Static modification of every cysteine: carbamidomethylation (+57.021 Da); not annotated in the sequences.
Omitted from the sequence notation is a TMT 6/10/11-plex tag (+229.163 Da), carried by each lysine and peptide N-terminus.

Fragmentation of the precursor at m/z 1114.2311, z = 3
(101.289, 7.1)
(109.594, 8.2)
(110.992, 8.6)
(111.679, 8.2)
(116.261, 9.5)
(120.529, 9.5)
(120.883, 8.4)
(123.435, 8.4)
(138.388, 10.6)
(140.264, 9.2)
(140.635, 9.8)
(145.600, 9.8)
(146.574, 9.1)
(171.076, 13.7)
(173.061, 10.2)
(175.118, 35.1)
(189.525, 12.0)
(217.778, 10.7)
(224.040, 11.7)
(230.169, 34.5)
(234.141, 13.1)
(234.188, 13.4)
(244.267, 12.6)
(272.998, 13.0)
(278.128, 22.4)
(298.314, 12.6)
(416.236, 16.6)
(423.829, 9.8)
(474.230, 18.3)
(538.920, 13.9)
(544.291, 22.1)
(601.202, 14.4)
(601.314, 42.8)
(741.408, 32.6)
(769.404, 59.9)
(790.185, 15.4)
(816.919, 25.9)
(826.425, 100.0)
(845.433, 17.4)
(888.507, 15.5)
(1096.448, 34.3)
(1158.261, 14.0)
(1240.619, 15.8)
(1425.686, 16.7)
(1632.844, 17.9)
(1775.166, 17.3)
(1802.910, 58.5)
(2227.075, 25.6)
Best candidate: GEQGPAGPP[Oxidation]GFQGLP[Oxidation]GP[Oxidation]SGTTGEVGKP[Oxidation]GER
Match probability: 35%
Ion assignments: 171.076 (internal P[Oxidation]G), 175.118 (y1+), 230.169 (tag ion), 416.236 (b2+), 474.230 (y4+), 544.291 (b3+), 601.314 (b4+), 741.408 (a6+), 769.404 (b6+), 816.919 (y14++), 826.425 (b7+), 845.433 (y15++), 888.507 (y6+), 1240.619 (b11+), 1425.686 (b13+), 1632.844 (y14+), 1802.910 (y16+)

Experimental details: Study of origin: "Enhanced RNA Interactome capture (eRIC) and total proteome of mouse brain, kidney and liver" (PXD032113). The sample analysed here came from Mus musculus. Sample details: strain: C57BL/6J; genotype: wild type. Proteins were digested with trypsin. The data come from Orbitrap Fusion Lumos.